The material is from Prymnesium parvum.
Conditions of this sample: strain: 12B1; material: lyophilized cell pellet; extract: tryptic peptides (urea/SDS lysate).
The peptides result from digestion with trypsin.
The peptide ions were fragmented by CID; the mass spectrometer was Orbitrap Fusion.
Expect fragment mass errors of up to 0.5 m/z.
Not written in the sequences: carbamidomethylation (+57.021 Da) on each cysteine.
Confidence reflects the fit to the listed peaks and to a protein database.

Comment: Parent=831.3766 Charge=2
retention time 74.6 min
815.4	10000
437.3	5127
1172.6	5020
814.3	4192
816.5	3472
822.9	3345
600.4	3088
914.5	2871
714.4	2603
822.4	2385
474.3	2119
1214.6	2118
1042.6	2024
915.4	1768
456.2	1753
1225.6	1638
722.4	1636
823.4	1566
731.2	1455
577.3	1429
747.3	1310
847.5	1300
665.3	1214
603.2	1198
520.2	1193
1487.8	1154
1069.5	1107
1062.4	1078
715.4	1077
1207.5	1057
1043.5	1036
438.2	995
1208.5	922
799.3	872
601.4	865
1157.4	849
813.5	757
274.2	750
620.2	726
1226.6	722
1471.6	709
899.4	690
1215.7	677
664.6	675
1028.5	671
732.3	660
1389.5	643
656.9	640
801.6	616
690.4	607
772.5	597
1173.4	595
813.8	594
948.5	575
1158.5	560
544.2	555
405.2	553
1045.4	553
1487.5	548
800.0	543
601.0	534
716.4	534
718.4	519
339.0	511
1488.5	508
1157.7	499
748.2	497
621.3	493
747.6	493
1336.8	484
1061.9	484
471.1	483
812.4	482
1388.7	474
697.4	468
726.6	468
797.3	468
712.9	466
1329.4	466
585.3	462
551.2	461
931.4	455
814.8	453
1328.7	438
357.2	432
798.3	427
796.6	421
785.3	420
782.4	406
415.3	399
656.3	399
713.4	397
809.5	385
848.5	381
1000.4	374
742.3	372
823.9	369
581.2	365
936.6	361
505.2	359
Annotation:
y2: 274.2
y3: 437.3
y4: 600.4
y5: 714.4
y6: 815.4
y7: 914.5
y8: 1042.6
y10: 1214.6
y11: 1328.7
y12(2+): 722.4
b5: 505.2
b6: 620.2
b8: 847.5
b9: 948.5
b10: 1062.4
b11: 1225.6
b12: 1388.7
y5-NH3: 697.4
y6-H2O: 797.3
b6-NH3: 603.2
b7-NH3: 731.2
b9-NH3: 931.4
b10-NH3: 1045.4
b11-H2O: 1207.5
precursor-H2O(2+): 822.4
y3 iso1: 438.2
y5 iso1: 715.4
b7-NH3 iso1: 732.3
y6 iso1: 816.5
b8 iso1: 848.5
y7 iso1: 915.4
y8 iso1: 1043.5
y10 iso1: 1215.7
b11 iso1: 1226.6
Leading candidate: AFDNGDQVTNYYVR - confident, 99%
Calculated monoisotopic mass: 1660.7481 Da | Precursor mass error: -5.7 ppm | Bonds covered: 11 of 13 | Measured neutral mass: 1660.739 Da | Stretches of unproven order: A1-F2, V13-R14